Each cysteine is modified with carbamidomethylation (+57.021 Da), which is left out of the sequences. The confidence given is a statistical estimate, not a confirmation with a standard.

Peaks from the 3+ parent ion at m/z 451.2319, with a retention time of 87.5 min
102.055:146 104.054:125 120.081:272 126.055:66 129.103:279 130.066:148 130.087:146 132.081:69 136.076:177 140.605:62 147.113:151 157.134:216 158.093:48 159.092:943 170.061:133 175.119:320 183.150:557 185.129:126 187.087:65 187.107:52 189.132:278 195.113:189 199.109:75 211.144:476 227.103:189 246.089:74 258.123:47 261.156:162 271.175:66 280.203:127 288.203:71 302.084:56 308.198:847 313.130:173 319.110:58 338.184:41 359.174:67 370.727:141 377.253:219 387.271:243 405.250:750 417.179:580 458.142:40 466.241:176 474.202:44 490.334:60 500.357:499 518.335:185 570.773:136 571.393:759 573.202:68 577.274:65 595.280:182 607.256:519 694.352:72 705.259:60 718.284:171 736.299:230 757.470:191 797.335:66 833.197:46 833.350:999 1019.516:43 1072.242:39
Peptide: AIMNLDVEQYR
Match confidence: probable
Mods: none | Elemental formula: C58H94N16O19S | Theoretical neutral mass: 1350.6602 Da | Backbone bonds with an ion: 6 of 10 | Organism: Mus musculus | Neutral mass: 1350.674 Da | Order not shown by the fragments: A1-I2, M3-D6
Fragment ions:
y1: 175.119
y2: 338.184
y3: 466.241
y4: 595.280
y5: 694.352
b2: 185.129
y1-NH3: 158.093
y4-H2O: 577.274
a2: 157.134
Imm-E: 102.055
Imm-M: 104.054
Imm-Y: 136.076

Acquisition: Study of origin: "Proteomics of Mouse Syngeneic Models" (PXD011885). Sample: Mus musculus. The peptides come from proteins digested with trypsin. Instrument used: Q Exactive. Fragmentation used: HCD.